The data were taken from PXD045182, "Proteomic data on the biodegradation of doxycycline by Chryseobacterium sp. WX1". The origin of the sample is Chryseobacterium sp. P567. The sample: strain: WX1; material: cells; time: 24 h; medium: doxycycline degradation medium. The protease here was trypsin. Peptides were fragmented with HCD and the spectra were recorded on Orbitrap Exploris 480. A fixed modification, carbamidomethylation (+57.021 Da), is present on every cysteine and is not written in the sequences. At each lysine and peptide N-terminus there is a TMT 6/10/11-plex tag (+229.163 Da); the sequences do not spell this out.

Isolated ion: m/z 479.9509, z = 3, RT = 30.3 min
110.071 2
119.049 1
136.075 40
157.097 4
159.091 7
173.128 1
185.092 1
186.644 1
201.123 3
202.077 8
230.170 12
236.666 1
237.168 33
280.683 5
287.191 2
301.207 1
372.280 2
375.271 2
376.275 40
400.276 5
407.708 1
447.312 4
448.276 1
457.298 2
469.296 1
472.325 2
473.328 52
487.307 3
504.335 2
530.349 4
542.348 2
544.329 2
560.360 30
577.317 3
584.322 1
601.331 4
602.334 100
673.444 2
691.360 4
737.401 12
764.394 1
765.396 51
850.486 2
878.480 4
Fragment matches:
376.275 y(1)+ +K
473.328 y(2)+ +P
237.168 y(2)++
560.360 y(3)+ +S
280.683 y(3)++
673.444 y(4)+ +I
287.191 b(1)+ +G
400.276 b(2)+ +I
487.307 b(3)+ +S
602.334 b(4)+ +D
765.396 b(5)+ +Y
878.480 b(6)+ +I
542.348 y(3)-H2O+
469.296 b(3)-H2O+
584.322 b(4)-H2O+
372.280 a(2)+
737.401 a(5)+
850.486 a(6)+
157.097 internal-SP-CO
173.128 internal-IS-CO
185.092 internal-SP
201.123 internal-IS
136.075 Y immonium
230.170 whole tag
Matches: {"GISDYISPK": "99%"}
Modified residues: only the fixed ones
Molecular formula: C60[13C]8H110N12[15N]2O19
Calculated mass: 1436.8281 Da
Precursor error: +1.9 ppm
Explained intensity: 89%
Bond coverage: 8 of 8
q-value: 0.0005
Protein match: 3-deoxy-D-manno-octulosonate 8-phosphate phosphatase (EU348_19210, A0A411DS42)
Protein positions: 135-143
Residues the ladder does not order: none